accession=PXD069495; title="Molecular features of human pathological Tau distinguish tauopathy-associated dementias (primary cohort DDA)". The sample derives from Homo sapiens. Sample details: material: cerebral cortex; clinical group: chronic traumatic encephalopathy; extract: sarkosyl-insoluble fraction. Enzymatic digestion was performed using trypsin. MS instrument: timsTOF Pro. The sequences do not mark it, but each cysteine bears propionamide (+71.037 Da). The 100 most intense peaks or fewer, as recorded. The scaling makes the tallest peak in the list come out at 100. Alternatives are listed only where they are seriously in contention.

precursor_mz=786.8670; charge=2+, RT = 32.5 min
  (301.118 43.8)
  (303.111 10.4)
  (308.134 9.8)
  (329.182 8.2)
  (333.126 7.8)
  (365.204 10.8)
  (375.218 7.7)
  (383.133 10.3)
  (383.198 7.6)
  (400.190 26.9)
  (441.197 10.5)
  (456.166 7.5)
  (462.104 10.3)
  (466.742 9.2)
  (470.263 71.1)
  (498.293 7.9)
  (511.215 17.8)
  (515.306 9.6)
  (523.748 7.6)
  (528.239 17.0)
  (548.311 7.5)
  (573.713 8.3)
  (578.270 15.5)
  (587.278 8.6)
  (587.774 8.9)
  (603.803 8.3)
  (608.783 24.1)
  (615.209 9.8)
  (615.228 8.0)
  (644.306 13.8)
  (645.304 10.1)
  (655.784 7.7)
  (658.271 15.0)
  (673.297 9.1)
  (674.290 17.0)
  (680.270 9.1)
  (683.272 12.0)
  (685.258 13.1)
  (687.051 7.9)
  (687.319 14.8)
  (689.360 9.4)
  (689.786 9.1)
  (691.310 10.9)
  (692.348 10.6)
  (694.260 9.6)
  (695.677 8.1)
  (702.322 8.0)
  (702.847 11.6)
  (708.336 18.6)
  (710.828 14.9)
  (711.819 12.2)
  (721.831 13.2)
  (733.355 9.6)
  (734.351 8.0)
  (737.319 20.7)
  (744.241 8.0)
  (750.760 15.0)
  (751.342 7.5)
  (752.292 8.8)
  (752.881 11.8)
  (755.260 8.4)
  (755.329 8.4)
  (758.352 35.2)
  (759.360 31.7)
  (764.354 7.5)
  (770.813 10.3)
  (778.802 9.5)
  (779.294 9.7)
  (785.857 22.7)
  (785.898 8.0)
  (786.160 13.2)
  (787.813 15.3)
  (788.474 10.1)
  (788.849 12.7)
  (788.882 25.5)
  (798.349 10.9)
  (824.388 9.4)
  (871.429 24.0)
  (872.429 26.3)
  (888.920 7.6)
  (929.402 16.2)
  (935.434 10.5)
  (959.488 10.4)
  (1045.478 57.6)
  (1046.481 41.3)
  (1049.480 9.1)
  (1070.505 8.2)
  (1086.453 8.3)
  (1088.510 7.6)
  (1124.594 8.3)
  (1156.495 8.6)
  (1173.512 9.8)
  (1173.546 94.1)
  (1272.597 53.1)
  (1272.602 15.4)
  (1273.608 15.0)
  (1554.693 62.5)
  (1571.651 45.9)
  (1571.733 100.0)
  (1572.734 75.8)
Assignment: DGQVQCLNCPEPK - 99%
Monoisotopic mass: 1571.7072 Da; Bonds covered: 7 of 12; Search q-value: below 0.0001; Source protein: E3 ubiquitin-protein ligase RNF14 (RNF14, Q9UBS8); Protein positions: 257-269; Organism: Homo sapiens
Assignments: 301.118 (b3), 400.190 (b4), 470.263 (y4), 511.215 (b5-NH3), 528.239 (b5), 578.270 (y9-H2O^2), 587.278 (y9^2), 644.306 (y5), 645.304 (y5+i), 685.258 (b6-NH3), 758.352 (y6), 759.360 (y6+i), 798.349 (b7-NH3), 871.429 (y7), 872.429 (y7+i), 929.402 (b8), 1045.478 (y8), 1046.481 (y8+i), 1086.453 (b9-NH3), 1156.495 (y9-NH3), 1173.546 (y9), 1272.602 (y10), 1273.608 (y10+i)